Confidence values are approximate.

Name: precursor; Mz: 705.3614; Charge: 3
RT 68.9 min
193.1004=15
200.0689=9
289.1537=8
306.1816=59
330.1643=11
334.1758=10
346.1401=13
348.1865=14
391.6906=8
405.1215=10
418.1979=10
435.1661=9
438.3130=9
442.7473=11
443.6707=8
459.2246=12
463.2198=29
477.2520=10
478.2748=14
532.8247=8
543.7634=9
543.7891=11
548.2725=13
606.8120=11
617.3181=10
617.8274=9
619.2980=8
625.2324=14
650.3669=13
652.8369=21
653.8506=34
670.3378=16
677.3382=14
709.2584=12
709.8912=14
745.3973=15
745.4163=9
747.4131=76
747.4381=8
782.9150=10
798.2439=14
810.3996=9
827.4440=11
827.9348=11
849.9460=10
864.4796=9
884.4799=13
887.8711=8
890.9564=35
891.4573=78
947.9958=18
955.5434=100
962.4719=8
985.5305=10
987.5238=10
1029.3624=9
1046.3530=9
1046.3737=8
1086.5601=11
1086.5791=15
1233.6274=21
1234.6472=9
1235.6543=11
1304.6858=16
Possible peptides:
1. [Carbamidomethyl]-YLESFLAFTTHPSQFLR (favoured)
Peak assignments: y6 (747.4131), a2 (306.1816), y15++ (890.9564), b3 (463.2198), y11++ (652.8369), y10 (1233.6274), y11 (1304.6858), a1 (193.1004), y5 (650.3669), y7 (884.4799), y9++ (543.7891), internal LES (330.1643), y7++ (442.7473), y9 (1086.5601), y10++ (617.3181), b2 (334.1758), y8 (985.5305), y13++ (782.9150), b6 (810.3996)

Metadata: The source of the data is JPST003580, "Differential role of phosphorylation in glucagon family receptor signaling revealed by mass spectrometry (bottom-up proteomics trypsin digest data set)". The sample was obtained from Homo sapiens. The sample: strain: FreeStyle 293-F; material: cells; treatment: vehicle (DMSO); time: 10 min. Digestion enzyme: trypsin.